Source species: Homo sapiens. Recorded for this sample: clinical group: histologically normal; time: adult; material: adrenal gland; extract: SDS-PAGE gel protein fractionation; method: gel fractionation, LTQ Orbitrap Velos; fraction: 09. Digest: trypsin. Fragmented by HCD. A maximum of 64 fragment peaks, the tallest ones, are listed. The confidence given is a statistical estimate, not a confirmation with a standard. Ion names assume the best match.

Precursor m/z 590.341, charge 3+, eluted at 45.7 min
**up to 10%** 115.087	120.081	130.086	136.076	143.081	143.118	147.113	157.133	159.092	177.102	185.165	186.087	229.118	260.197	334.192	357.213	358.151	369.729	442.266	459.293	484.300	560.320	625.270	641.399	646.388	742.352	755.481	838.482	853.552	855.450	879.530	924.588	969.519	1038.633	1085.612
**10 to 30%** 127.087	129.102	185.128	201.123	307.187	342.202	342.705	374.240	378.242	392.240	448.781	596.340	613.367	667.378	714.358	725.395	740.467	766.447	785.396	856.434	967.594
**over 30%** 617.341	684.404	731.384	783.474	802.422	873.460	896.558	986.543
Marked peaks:
- AA-CO internal, 115.087
- y1-H2O+, 129.102
- y1-NH3+, 130.086
- AA internal, 143.081
- y1+, 147.113
- LA-CO internal, 157.133
- immonium W, 159.092
- LA internal, 185.128
- AN internal, 186.087
- y2+, 260.197
- b5++, 307.187
- b6-NH3++, 334.192
- b6++, 342.705
- y3-NH3+, 357.213
- NGW internal, 358.151
- y3+, 374.240
- b7++, 392.240
- b4+, 442.266
- b8++, 448.781
- b9++, 484.300
- y4+, 560.320
- b5-NH3+, 596.340
- b5+, 613.367
- y5+, 617.341
- b6-NH3+, 667.378
- b6+, 684.404
- y6-NH3+, 714.358
- y6+, 731.384
- a7+, 755.481
- b7-NH3+, 766.447
- b7+, 783.474
- y7-NH3+, 785.396
- y7+, 802.422
- y8-NH3+, 856.434
- y8+, 873.460
- b8-NH3+, 879.530
- b8+, 896.558
- b9+, 967.594
- y9-NH3+, 969.519
- y9+, 986.543
- b10+, 1038.633
- y10+, 1085.612
Peptide call: KLAEK[Carbamyl]AVLAANGWNLK (prob. 0.85) or [Carbamyl]-KLAEKAVLAANGWNLK (prob. 0.10)
PTMs: carbamylation on K5
Chemical formula: C80H133N23O22
Monoisotopic mass: 1767.9996 Da
Measured neutral mass: 1768.001 Da